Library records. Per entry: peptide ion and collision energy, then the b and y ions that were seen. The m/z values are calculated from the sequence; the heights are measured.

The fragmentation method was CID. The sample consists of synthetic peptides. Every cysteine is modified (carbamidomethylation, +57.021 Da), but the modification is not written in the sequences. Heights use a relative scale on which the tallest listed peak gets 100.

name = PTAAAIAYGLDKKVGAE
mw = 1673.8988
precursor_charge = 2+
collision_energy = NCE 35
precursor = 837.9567
| mass | rel. int. | label |
| :-: | :-: | :-: |
| 270.1448 | 5.0 | b3 |
| 276.1190 | 3.0 | y3 |
| 341.1819 | 13.0 | b4 |
| 375.1874 | 10.0 | y4 |
| 412.2191 | 24.0 | b5 |
| 458.7585 | 3.0 | y9^2 |
| 503.2824 | 22.0 | y5 |
| 525.3031 | 33.0 | b6 |
| 540.2902 | 4.0 | y10^2 |
| 575.8088 | 8.0 | y11^2 |
| 586.8192 | 5.0 | b12^2 |
| 596.3402 | 31.0 | b7 |
| 631.3774 | 65.0 | y6 |
| 632.3508 | 20.0 | y12^2 |
| 650.8666 | 28.0 | b13^2 |
| 667.8694 | 14.0 | y13^2 |
| 700.4008 | 100.0 | b14^2 |
| 703.3879 | 18.0 | y14^2 |
| 728.9116 | 28.0 | b15^2 |
| 738.9065 | 26.0 | y15^2 |
| 746.4043 | 41.0 | y7 |
| 759.4036 | 28.0 | b8 |
| 764.4301 | 85.0 | b16^2 |
| 789.4303 | 16.0 | y16^2 |
| 816.4250 | 24.0 | b9 |
| 859.4883 | 16.0 | y8 |
| 916.5098 | 77.0 | y9 |
| 929.5091 | 20.0 | b10 |
| 1044.5360 | 55.0 | b11 |
| 1079.5731 | 74.0 | y10 |
| 1150.6102 | 90.0 | y11 |
| 1172.6310 | 18.0 | b12 |
| 1263.6943 | 33.0 | y12 |
| 1300.7260 | 33.0 | b13 |
| 1334.7314 | 19.0 | y13 |
| 1399.7944 | 7.0 | b14 |
| 1405.7686 | 5.0 | y14 |
| 1476.8057 | 2.0 | y15 |

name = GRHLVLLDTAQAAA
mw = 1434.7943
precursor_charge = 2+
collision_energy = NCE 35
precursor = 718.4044
| mass | rel. int. | label |
| :-: | :-: | :-: |
| 431.2249 | 1.0 | y5 |
| 464.2728 | 1.0 | b4 |
| 532.2725 | 2.0 | y6 |
| 563.3412 | 7.0 | b5 |
| 602.8435 | 12.0 | b11^2 |
| 638.3621 | 48.0 | b12^2 |
| 647.2995 | 2.0 | y7 |
| 673.8806 | 100.0 | b13^2 |
| 676.4253 | 6.0 | b6 |
| 760.3835 | 2.0 | y8 |
| 789.5094 | 12.0 | b7 |
| 873.4677 | 3.0 | y9 |
| 904.5363 | 5.0 | b8 |
| 1005.5840 | 2.0 | b9 |
| 1204.6797 | 1.0 | b11 |

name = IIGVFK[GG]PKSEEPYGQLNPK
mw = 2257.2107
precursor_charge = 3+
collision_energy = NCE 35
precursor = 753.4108
| mass | rel. int. | label |
| :-: | :-: | :-: |
| 227.1754 | 4.0 | b2 |
| 244.1656 | 2.0 | y2 |
| 284.1969 | 6.0 | b3 |
| 358.2085 | 2.0 | y3 |
| 383.2653 | 6.0 | b4 |
| 458.7480 | 18.0 | y8^2 |
| 471.2926 | 2.0 | y4 |
| 530.3337 | 2.0 | b5 |
| 587.7906 | 1.0 | y10^2 |
| 599.3511 | 1.0 | y5 |
| 607.3506 | 2.0 | b10^2 |
| 631.3066 | 2.0 | y11^2 |
| 656.3726 | 8.0 | y6 |
| 671.8719 | 13.0 | b11^2 |
| 695.3541 | 1.0 | y12^2 |
| 720.3983 | 2.0 | b12^2 |
| 743.8804 | 14.0 | y13^2 |
| 772.4716 | 8.0 | b6 |
| 801.9299 | 2.0 | b13^2 |
| 819.4359 | 4.0 | y7 |
| 864.9494 | 12.0 | y14^2 |
| 894.4700 | 4.0 | b15^2 |
| 916.4887 | 18.0 | y8 |
| 938.4836 | 46.0 | y15^2 |
| 951.0120 | 3.0 | b16^2 |
| 988.0178 | 13.0 | y16^2 |
| 1008.0334 | 9.0 | b17^2 |
| 1016.5286 | 100.0 | y17^2 |
| 1045.5312 | 3.0 | y9 |
| 1073.0706 | 8.0 | y18^2 |
| 1213.6940 | 1.0 | b10 |
| 1261.6060 | 2.0 | y11 |
| 1342.7366 | 3.0 | b11 |
| 1486.7537 | 2.0 | y13 |

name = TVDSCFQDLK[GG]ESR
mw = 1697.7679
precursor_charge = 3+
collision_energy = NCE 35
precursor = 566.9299
| mass | rel. int. | label |
| :-: | :-: | :-: |
| 201.1234 | 5.0 | b2 |
| 262.1510 | 1.0 | y2 |
| 373.7114 | 1.0 | y5^2 |
| 391.1936 | 1.0 | y3 |
| 431.2249 | 1.0 | y6^2 |
| 633.3315 | 1.0 | y4 |
| 648.8037 | 4.0 | y9^2 |
| 692.3197 | 5.0 | y10^2 |
| 749.8332 | 100.0 | y11^2 |
| 799.3674 | 1.0 | y12^2 |

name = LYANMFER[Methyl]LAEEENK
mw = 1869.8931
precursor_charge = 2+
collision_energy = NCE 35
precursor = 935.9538
| mass | rel. int. | label |
| :-: | :-: | :-: |
| 261.1557 | 2.0 | y2 |
| 277.1547 | 3.0 | b2 |
| 348.1918 | 2.0 | b3 |
| 390.1983 | 9.0 | y3 |
| 416.7060 | 1.0 | y7^2 |
| 462.2347 | 3.0 | b4 |
| 501.7644 | 16.0 | y8^2 |
| 519.2409 | 25.0 | y4 |
| 520.2551 | 9.0 | b8^2 |
| 566.2856 | 1.0 | y9^2 |
| 576.7972 | 6.0 | b9^2 |
| 593.2752 | 4.0 | b5 |
| 612.3157 | 4.0 | b10^2 |
| 639.8199 | 2.0 | y10^2 |
| 648.2835 | 22.0 | y5 |
| 676.8370 | 6.0 | b11^2 |
| 705.3401 | 3.0 | y11^2 |
| 719.3206 | 20.0 | y6 |
| 740.3436 | 3.0 | b6 |
| 741.3583 | 9.0 | b12^2 |
| 762.3616 | 21.0 | y12^2 |
| 797.8801 | 53.0 | y13^2 |
| 805.8796 | 7.0 | b13^2 |
| 832.4047 | 14.0 | y7 |
| 862.9011 | 6.0 | b14^2 |
| 869.3862 | 5.0 | b7 |
| 879.4118 | 18.0 | y14^2 |
| 1002.5214 | 32.0 | y8 |
| 1039.5029 | 20.0 | b8 |
| 1131.5641 | 12.0 | y9 |
| 1152.5870 | 30.0 | b9 |
| 1223.6241 | 72.0 | b10 |
| 1278.6324 | 19.0 | y10 |
| 1352.6667 | 100.0 | b11 |
| 1409.6730 | 8.0 | y11 |
| 1481.7094 | 58.0 | b12 |
| 1523.7158 | 4.0 | y12 |
| 1594.7529 | 10.0 | y13 |
| 1610.7520 | 60.0 | b13 |
| 1724.7948 | 17.0 | b14 |

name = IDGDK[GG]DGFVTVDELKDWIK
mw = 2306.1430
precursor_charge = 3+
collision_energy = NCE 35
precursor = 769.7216
| mass | rel. int. | label |
| :-: | :-: | :-: |
| 229.1183 | 5.1 | b2 |
| 260.1969 | 5.1 | y2 |
| 281.1552 | 1.7 | y4^2 |
| 286.1397 | 5.1 | b3 |
| 322.1559 | 1.7 | b5^2 |
| 345.2027 | 5.1 | y5^2 |
| 379.6694 | 1.7 | b6^2 |
| 401.1667 | 10.2 | b4 |
| 401.7447 | 5.1 | y6^2 |
| 408.1801 | 3.4 | b7^2 |
| 446.2762 | 25.4 | y3 |
| 466.2660 | 10.2 | y7^2 |
| 481.7143 | 5.1 | b8^2 |
| 523.7795 | 15.3 | y8^2 |
| 531.2485 | 11.9 | b9^2 |
| 561.3031 | 22.0 | y4 |
| 573.3137 | 23.7 | y9^2 |
| 581.7724 | 22.0 | b10^2 |
| 623.8375 | 30.5 | y10^2 |
| 631.3066 | 11.9 | b11^2 |
| 643.3046 | 23.7 | b5 |
| 673.3718 | 37.3 | y11^2 |
| 688.8201 | 23.7 | b12^2 |
| 689.3981 | 32.2 | y5 |
| 746.9059 | 28.8 | y12^2 |
| 753.3414 | 27.1 | b13^2 |
| 758.3315 | 44.1 | b6 |
| 775.4167 | 28.8 | y13^2 |
| 802.4822 | 18.6 | y6 |
| 809.8834 | 11.9 | b14^2 |
| 815.3530 | 10.2 | b7 |
| 832.9302 | 56.0 | y14^2 |
| 873.9308 | 28.8 | b15^2 |
| 931.5247 | 45.8 | y7 |
| 953.9991 | 50.9 | y15^2 |
| 962.4214 | 15.3 | b8 |
| 1011.5126 | 16.9 | y16^2 |
| 1024.4840 | 22.0 | b17^2 |
| 1040.0233 | 100.0 | y17^2 |
| 1046.5516 | 39.0 | y8 |
| 1061.4899 | 66.1 | b9 |
| 1081.0260 | 16.9 | b18^2 |
| 1097.5367 | 30.5 | y18^2 |
| 1145.6201 | 13.6 | y9 |
| 1162.5375 | 10.2 | b10 |
| 1246.6677 | 8.5 | y10 |
| 1261.6060 | 3.4 | b11 |
| 1345.7362 | 3.4 | y11 |
| 1376.6328 | 1.7 | b12 |
| 1549.8260 | 3.4 | y13 |
| 1618.7595 | 1.7 | b14 |

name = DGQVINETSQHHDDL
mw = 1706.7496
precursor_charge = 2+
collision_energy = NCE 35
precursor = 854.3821
| mass | rel. int. | label |
| :-: | :-: | :-: |
| 301.1143 | 20.2 | b3 |
| 400.1827 | 24.5 | b4 |
| 426.1858 | 2.1 | y7^2 |
| 476.7096 | 1.1 | y8^2 |
| 499.2147 | 19.2 | y4 |
| 513.2667 | 17.0 | b5 |
| 541.2309 | 2.1 | y9^2 |
| 598.2523 | 5.3 | y10^2 |
| 605.2784 | 5.3 | b11^2 |
| 627.3097 | 6.4 | b6 |
| 636.2736 | 28.7 | y5 |
| 654.7944 | 23.4 | y11^2 |
| 673.8078 | 21.3 | b12^2 |
| 704.3286 | 43.6 | y12^2 |
| 731.3213 | 30.9 | b13^2 |
| 756.3522 | 14.9 | b7 |
| 764.3322 | 4.3 | y6 |
| 768.3578 | 12.8 | y13^2 |
| 788.8348 | 95.8 | b14^2 |
| 796.8686 | 71.3 | y14^2 |
| 944.4319 | 3.2 | b9 |
| 952.4119 | 42.6 | y8 |
| 1072.4906 | 4.3 | b10 |
| 1081.4545 | 33.0 | y9 |
| 1195.4974 | 100.0 | y10 |
| 1209.5494 | 9.6 | b11 |
| 1308.5815 | 47.9 | y11 |
| 1346.6084 | 2.1 | b12 |
| 1407.6499 | 10.6 | y12 |

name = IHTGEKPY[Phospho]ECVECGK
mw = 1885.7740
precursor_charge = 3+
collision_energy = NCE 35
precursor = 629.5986
| mass | rel. int. | label |
| :-: | :-: | :-: |
| 251.1503 | 19.0 | b2 |
| 333.6821 | 4.0 | b6^2 |
| 352.1979 | 2.0 | b3 |
| 364.1649 | 4.0 | y3 |
| 493.2075 | 4.0 | y4 |
| 538.2620 | 2.0 | b5 |
| 562.6931 | 2.0 | y8^2 |
| 568.2446 | 3.0 | b9^2 |
| 592.2759 | 27.0 | y5 |
| 611.2194 | 46.0 | y9^2 |
| 648.2599 | 5.0 | b10^2 |
| 666.3569 | 3.0 | b6 |
| 675.2669 | 8.0 | y10^2 |
| 697.7941 | 2.0 | b11^2 |
| 739.7882 | 1.0 | y11^2 |
| 752.3066 | 2.0 | y6 |
| 762.3154 | 2.0 | b12^2 |
| 768.2990 | 25.0 | y12^2 |
| 818.8228 | 100.0 | y13^2 |
| 842.3307 | 2.0 | b13^2 |
| 870.8415 | 2.0 | b14^2 |
| 881.3492 | 2.0 | y7 |
| 887.3522 | 2.0 | y14^2 |
| 1221.4316 | 5.0 | y9 |

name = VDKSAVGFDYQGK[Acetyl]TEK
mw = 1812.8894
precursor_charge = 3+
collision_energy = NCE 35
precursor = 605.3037
| mass | rel. int. | label |
| :-: | :-: | :-: |
| 215.1026 | 5.0 | b2 |
| 215.6185 | 1.0 | b4^2 |
| 251.1370 | 7.0 | b5^2 |
| 276.1554 | 11.0 | y2 |
| 300.6712 | 4.0 | b6^2 |
| 302.6687 | 6.0 | y5^2 |
| 329.1819 | 12.0 | b7^2 |
| 343.1976 | 8.0 | b3 |
| 366.6980 | 15.0 | y6^2 |
| 377.2031 | 67.0 | y3 |
| 402.7162 | 11.0 | b8^2 |
| 430.2296 | 11.0 | b4 |
| 448.2296 | 81.0 | y7^2 |
| 460.2296 | 55.0 | b9^2 |
| 501.2667 | 23.0 | b5 |
| 505.7431 | 34.0 | y8^2 |
| 541.7613 | 24.0 | b10^2 |
| 547.3086 | 29.0 | y4 |
| 579.2773 | 19.0 | y9^2 |
| 600.3351 | 27.0 | b6 |
| 604.3301 | 2.0 | y5 |
| 634.3013 | 7.0 | b12^2 |
| 657.3566 | 41.0 | b7 |
| 692.8408 | 3.0 | y12^2 |
| 719.3541 | 17.0 | b13^2 |
| 732.3887 | 100.0 | y6 |
| 736.3568 | 6.0 | y13^2 |
| 769.8779 | 9.0 | b14^2 |
| 800.4043 | 17.0 | y14^2 |
| 804.4250 | 36.0 | b8 |
| 834.3992 | 28.0 | b15^2 |
| 857.9178 | 15.0 | y15^2 |
| 895.4520 | 44.0 | y7 |
| 919.4520 | 61.0 | b9 |
| 1010.4789 | 36.0 | y8 |
| 1082.5153 | 14.0 | b10 |
| 1210.5739 | 4.0 | b11 |
| 1214.5688 | 1.0 | y10 |

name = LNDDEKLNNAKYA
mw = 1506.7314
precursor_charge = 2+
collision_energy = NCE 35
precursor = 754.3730
| mass | rel. int. | label |
| :-: | :-: | :-: |
| 228.1343 | 2.0 | b2 |
| 253.1183 | 4.0 | y2 |
| 343.1612 | 3.0 | b3 |
| 381.2133 | 6.0 | y3 |
| 452.2504 | 3.0 | y4 |
| 458.1881 | 6.0 | b4 |
| 525.7825 | 2.0 | y9^2 |
| 564.2700 | 3.0 | b10^2 |
| 566.2933 | 4.0 | y5 |
| 583.2960 | 6.0 | y10^2 |
| 587.2308 | 6.0 | b5 |
| 628.3175 | 12.0 | b11^2 |
| 640.8095 | 10.0 | y11^2 |
| 680.3362 | 9.0 | y6 |
| 697.8309 | 8.0 | y12^2 |
| 709.8492 | 100.0 | b12^2 |
| 715.3257 | 5.0 | b6 |
| 793.4203 | 8.0 | y7 |
| 828.4098 | 8.0 | b7 |
| 921.5153 | 8.0 | y8 |
| 942.4527 | 7.0 | b8 |
| 1050.5579 | 12.0 | y9 |
| 1056.4956 | 7.0 | b9 |
| 1127.5327 | 31.0 | b10 |
| 1165.5848 | 3.0 | y10 |
| 1255.6277 | 13.0 | b11 |
| 1280.6117 | 3.0 | y11 |

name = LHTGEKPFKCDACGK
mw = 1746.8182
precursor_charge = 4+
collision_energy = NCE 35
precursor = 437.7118
| mass | rel. int. | label |
| :-: | :-: | :-: |
| 147.1128 | 1.0 | y1 |
| 204.1343 | 4.0 | y2 |
| 205.1133 | 3.0 | b4^2 |
| 222.7905 | 5.0 | b6^3 |
| 251.1503 | 39.0 | b2 |
| 333.6821 | 5.0 | b6^2 |
| 346.8625 | 3.0 | b9^3 |
| 352.1979 | 4.0 | b3 |
| 355.6335 | 14.0 | y6^2 |
| 361.4968 | 47.0 | y9^3 |
| 364.1649 | 9.0 | y3 |
| 382.2085 | 2.0 | b7^2 |
| 400.2061 | 6.0 | b10^3 |
| 404.1951 | 5.0 | y10^3 |
| 409.2194 | 29.0 | b4 |
| 419.6809 | 5.0 | y7^2 |
| 447.2093 | 2.0 | y11^3 |
| 462.2274 | 2.0 | b12^3 |
| 466.2164 | 9.0 | y12^3 |
| 493.2151 | 6.0 | y8^2 |
| 499.8990 | 75.0 | y13^3 |
| 515.5710 | 2.0 | b13^3 |
| 534.5781 | 12.0 | b14^3 |
| 538.2620 | 15.0 | b5 |
| 541.7415 | 100.0 | y9^2 |
| 545.5853 | 41.0 | y14^3 |
| 550.2290 | 13.0 | y5 |
| 599.8055 | 11.0 | b10^2 |
| 605.7890 | 4.0 | y10^2 |
| 666.3569 | 6.0 | b6 |
| 670.3103 | 2.0 | y11^2 |
| 698.8210 | 4.0 | y12^2 |
| 710.2596 | 7.0 | y6 |
| 749.3448 | 1.0 | y13^2 |
| 838.3546 | 2.0 | y7 |

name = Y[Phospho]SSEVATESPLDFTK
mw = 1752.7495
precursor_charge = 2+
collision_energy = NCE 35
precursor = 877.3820
| mass | rel. int. | label |
| :-: | :-: | :-: |
| 331.0690 | 4.0 | b2 |
| 395.2289 | 6.0 | y3 |
| 404.2160 | 1.0 | y7^2 |
| 418.1010 | 3.0 | b3 |
| 510.2558 | 6.0 | y4 |
| 519.2611 | 3.0 | y9^2 |
| 547.1436 | 8.0 | b4 |
| 604.3139 | 1.0 | y11^2 |
| 623.3399 | 2.0 | y5 |
| 646.2120 | 29.0 | b5 |
| 668.8352 | 1.0 | y12^2 |
| 712.3512 | 5.0 | y13^2 |
| 717.2491 | 26.0 | b6 |
| 720.3926 | 35.0 | y6 |
| 755.8672 | 4.0 | y14^2 |
| 807.4247 | 92.0 | y7 |
| 818.2968 | 14.0 | b7 |
| 936.4673 | 31.0 | y8 |
| 947.3394 | 30.0 | b8 |
| 1034.3715 | 9.0 | b9 |
| 1037.5150 | 67.0 | y9 |
| 1108.5521 | 100.0 | y10 |
| 1207.6205 | 27.0 | y11 |
| 1244.5083 | 6.0 | b11 |
| 1336.6631 | 4.0 | y12 |
| 1359.5352 | 10.0 | b12 |
| 1423.6951 | 2.0 | y13 |
| 1506.6036 | 5.0 | b13 |
| 1607.6512 | 4.0 | b14 |

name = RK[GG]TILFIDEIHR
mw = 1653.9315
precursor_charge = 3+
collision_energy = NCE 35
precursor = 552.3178
| mass | rel. int. | label |
| :-: | :-: | :-: |
| 175.1190 | 8.0 | y1 |
| 200.1268 | 1.0 | b2^2 |
| 213.1346 | 4.0 | y3^2 |
| 277.6559 | 6.0 | y4^2 |
| 307.1927 | 2.0 | b4^2 |
| 312.1779 | 14.0 | y2 |
| 335.1694 | 8.0 | y5^2 |
| 363.7347 | 12.0 | b5^2 |
| 391.7114 | 19.0 | y6^2 |
| 399.2463 | 5.0 | b2 |
| 425.2619 | 22.0 | y3 |
| 437.2689 | 39.0 | b6^2 |
| 465.2456 | 33.0 | y7^2 |
| 493.8109 | 33.0 | b7^2 |
| 500.2939 | 10.0 | b3 |
| 521.7877 | 14.0 | y8^2 |
| 578.3297 | 1.0 | y9^2 |
| 613.3780 | 19.0 | b4 |
| 615.8457 | 16.0 | b9^2 |
| 628.8535 | 7.0 | y10^2 |
| 669.3315 | 100.0 | y5 |
| 672.3877 | 10.0 | b10^2 |
| 726.4621 | 42.0 | b5 |
| 740.9172 | 26.0 | b11^2 |
| 749.9225 | 8.0 | y11^2 |
| 782.4155 | 41.0 | y6 |
| 873.5305 | 32.0 | b6 |
| 929.4839 | 19.0 | y7 |
| 986.6146 | 4.0 | b7 |
| 1042.5680 | 2.0 | y8 |
| 1101.6415 | 2.0 | b8 |
| 1230.6841 | 2.0 | b9 |
| 1343.7682 | 2.0 | b10 |

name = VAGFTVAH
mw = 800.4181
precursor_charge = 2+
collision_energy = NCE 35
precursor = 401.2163
| mass | rel. int. | label |
| :-: | :-: | :-: |
| 156.0768 | 5.0 | y1 |
| 171.1128 | 34.0 | b2 |
| 227.1139 | 2.0 | y2 |
| 228.1343 | 4.0 | b3 |
| 326.1823 | 4.0 | y3 |
| 351.6821 | 1.0 | y7^2 |
| 375.2027 | 9.0 | b4 |
| 427.2299 | 22.0 | y4 |
| 476.2504 | 2.0 | b5 |
| 574.2984 | 6.0 | y5 |
| 575.3188 | 2.0 | b6 |
| 631.3198 | 100.0 | y6 |
| 646.3559 | 1.0 | b7 |
| 702.3569 | 13.0 | y7 |